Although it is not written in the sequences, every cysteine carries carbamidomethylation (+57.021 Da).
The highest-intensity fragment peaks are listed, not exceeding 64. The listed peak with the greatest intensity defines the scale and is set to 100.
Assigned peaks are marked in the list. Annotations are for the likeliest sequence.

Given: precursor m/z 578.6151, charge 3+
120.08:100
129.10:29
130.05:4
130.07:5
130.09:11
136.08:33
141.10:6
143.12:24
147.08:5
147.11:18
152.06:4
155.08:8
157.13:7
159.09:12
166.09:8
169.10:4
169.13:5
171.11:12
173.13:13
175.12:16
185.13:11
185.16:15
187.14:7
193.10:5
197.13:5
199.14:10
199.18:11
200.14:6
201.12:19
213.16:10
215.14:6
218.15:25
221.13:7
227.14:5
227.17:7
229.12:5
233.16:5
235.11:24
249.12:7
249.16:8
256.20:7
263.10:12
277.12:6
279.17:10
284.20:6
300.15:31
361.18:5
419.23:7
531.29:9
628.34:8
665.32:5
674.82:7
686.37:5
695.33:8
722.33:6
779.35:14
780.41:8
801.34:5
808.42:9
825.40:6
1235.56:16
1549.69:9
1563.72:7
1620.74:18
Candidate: unidentified
Neutral mass: 1732.823 Da

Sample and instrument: Species sampled: Mus musculus. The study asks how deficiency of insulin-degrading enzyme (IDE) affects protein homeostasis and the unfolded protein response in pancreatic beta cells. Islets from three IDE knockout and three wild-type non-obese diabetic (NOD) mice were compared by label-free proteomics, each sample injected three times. Experimental condition: strain: NOD; material: pancreatic islets. The peptides come from proteins digested with trypsin. Acquisition was done on timsTOF. Where isotope peaks gave a fragment's charge, it was converted to its singly charged m/z.